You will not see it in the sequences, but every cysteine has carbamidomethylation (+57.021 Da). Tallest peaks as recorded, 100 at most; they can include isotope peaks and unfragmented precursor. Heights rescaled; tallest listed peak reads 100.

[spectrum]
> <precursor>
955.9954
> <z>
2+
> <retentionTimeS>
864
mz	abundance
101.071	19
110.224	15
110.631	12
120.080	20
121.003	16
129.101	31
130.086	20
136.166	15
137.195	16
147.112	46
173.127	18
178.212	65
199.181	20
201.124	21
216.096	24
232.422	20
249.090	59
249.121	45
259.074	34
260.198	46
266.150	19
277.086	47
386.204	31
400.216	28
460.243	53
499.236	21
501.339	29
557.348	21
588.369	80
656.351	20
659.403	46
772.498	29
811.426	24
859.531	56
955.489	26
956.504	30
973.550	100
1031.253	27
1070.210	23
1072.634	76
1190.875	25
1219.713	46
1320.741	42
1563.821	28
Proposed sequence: VTM(ox)ENTFVNSLASQIIK, 0.99
Mods: oxidation on M3; Calculated mass: 1909.9819 Da; Error: -3.0 ppm; Intensity explained: 68%; Bond coverage: 13 of 16; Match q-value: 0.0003; Residues the ladder does not order: V1-T2, E4-N5, Q14-I15
Fragment ions:
147.112,y1+ +K
260.198,y2+ +I
501.339,y4+ +QI
588.369,y5+ +S
659.403,y6+ +A
772.498,y7+ +L
859.531,y8+ +S
973.550,y9+ +N
1072.634,y10+ +V
1219.713,y11+ +F
1320.741,y12+ +T
1563.821,y14+ +EN
201.124,b2+ +VT
129.101,y1-H2O+
130.086,y1-NH3+
173.127,a2+
216.096,NT internal
249.090,TM(ox) internal
249.121,TF internal
259.074,M(ox)E-H2O internal
277.086,M(ox)E internal
386.204,NSLA internal
400.216,LASQ internal
101.071,Q immonium
120.080,F immonium

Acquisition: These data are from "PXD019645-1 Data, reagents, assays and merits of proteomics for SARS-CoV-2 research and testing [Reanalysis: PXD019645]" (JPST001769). Proteolytic enzyme: trypsin. Which instrument? Orbitrap Fusion Lumos.